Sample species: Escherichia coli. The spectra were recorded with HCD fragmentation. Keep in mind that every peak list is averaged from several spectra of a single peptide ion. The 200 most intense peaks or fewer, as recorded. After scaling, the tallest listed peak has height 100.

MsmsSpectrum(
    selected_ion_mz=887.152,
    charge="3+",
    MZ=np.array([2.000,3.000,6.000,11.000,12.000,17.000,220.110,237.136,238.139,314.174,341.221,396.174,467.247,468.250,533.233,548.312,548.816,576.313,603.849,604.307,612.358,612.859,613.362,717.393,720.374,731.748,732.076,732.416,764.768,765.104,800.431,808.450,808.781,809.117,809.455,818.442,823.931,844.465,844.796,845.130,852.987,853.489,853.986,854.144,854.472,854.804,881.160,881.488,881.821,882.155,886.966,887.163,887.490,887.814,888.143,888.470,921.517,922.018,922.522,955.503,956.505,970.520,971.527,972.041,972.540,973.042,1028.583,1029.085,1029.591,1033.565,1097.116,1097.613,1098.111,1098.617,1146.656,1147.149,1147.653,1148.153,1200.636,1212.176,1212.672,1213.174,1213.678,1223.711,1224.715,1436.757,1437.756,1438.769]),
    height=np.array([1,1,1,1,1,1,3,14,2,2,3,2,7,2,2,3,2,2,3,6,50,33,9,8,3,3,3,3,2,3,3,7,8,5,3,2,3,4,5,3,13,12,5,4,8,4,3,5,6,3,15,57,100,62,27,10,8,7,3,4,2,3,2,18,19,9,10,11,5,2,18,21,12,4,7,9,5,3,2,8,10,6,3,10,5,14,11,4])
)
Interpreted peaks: {"341.221": "y(3)", "1223.711": "y(11)", "612.358": "y(11)++", "852.987": "y(16)++", "921.517": "y(17)++", "972.041": "y(18)++", "1028.583": "y(19)++", "1097.116": "y(20)++", "1146.656": "y(21)++", "764.768": "y(21)+++", "1212.176": "y(22)++", "808.450": "y(22)+++", "854.144": "y(23)+++", "237.136": "b(2)", "467.247": "b(4)", "604.307": "b(5)", "717.393": "b(6)", "818.442": "b(7)", "955.503": "b(8)", "1436.757": "b(13)", "603.849": "y(11)-NH3++", "800.431": "b(7)-H2O", "576.313": "a(5)", "881.160": "parent-H2O+++", "881.488": "parent-NH3+++", "887.163": "parent+++", "238.139": "b(2) isotope", "468.250": "b(4) isotope", "612.859": "y(11)++ isotope", "613.362": "y(11)++ 2nd isotope", "765.104": "y(21)+++ isotope", "808.781": "y(22)+++ isotope", "809.117": "y(22)+++ 2nd isotope", "809.455": "y(22)+++ 3rd isotope", "853.489": "y(16)++ isotope", "853.986": "y(16)++ 2nd isotope", "854.472": "y(23)+++ isotope", "854.804": "y(23)+++ 2nd isotope", "881.821": "parent-NH3+++ isotope", "882.155": "parent-NH3+++ 2nd isotope", "887.490": "parent+++ isotope", "887.814": "parent+++ 2nd isotope", "888.143": "parent+++ 3rd isotope", "922.018": "y(17)++ isotope", "922.522": "y(17)++ 2nd isotope", "956.505": "b(8) isotope", "972.540": "y(18)++ isotope", "973.042": "y(18)++ 2nd isotope", "1029.085": "y(19)++ isotope", "1029.591": "y(19)++ 2nd isotope", "1097.613": "y(20)++ isotope", "1098.111": "y(20)++ 2nd isotope", "1098.617": "y(20)++ 3rd isotope", "1147.149": "y(21)++ isotope", "1147.653": "y(21)++ 2nd isotope", "1148.153": "y(21)++ 3rd isotope", "1212.672": "y(22)++ isotope", "1213.174": "y(22)++ 2nd isotope", "1213.678": "y(22)++ 3rd isotope", "1224.715": "y(11) isotope", "1437.756": "b(13) isotope", "1438.769": "b(13) 2nd isotope"}
Match: VHMVHITHPLVGDPVYGGRPRPPK - strong, 90%
Modifications: none | Monoisotopic mass: 2658.4329 Da | Matched intensity: 91% | Backbone bonds with an ion: 10 of 23 | Residues the ladder does not order: P9-D13, P14-R21, P22-K24